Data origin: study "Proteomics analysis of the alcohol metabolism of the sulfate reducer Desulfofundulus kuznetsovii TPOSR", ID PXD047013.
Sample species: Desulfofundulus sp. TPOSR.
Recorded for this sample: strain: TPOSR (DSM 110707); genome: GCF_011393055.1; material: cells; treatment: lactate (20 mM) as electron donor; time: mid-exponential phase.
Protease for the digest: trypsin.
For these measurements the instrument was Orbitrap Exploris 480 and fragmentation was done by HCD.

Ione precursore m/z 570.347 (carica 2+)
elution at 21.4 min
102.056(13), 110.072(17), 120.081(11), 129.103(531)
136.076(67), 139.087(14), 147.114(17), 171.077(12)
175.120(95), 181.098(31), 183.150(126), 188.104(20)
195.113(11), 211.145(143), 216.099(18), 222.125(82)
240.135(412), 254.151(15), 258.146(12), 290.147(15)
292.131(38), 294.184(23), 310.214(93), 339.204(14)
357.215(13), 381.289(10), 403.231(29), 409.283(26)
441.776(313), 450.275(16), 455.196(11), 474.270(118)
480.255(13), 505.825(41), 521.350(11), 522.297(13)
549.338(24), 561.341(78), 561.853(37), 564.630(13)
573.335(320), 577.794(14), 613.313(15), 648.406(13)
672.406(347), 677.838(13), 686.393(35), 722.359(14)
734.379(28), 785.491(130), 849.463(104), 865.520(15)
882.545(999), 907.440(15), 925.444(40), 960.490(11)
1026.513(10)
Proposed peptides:
#1 EKPLVVALDR	0.99
Modifications: none
Formula: C51H90N14O15
Theoretical neutral mass: 1138.6710 Da
Bonds covered: 9 of 9
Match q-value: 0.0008
Source protein: ATP-dependent Clp protease ATP-binding subunit ClpX (clpX, A0A1M6IYF7)
Protein positions: 399-408
Neutral mass: 1138.679 Da
Fragment annotation: {"y1": 175.120, "y2": 290.147, "y3": 403.231, "y4": 474.270, "y5": 573.335, "y6": 672.406, "y7": 785.491, "y8": 882.545, "y8^2": 441.776, "y9^2": 505.825, "b2": 258.146, "y8-17": 865.520, "b2-18": 240.135, "b4-18": 450.275, "b5-18": 549.338, "b6-18": 648.406, "a1": 102.056, "prec-18^2": 561.341, "int(PL-28)": 183.150, "int(PL)": 211.145, "int(PLV)": 310.214, "int(PLVV)": 409.283}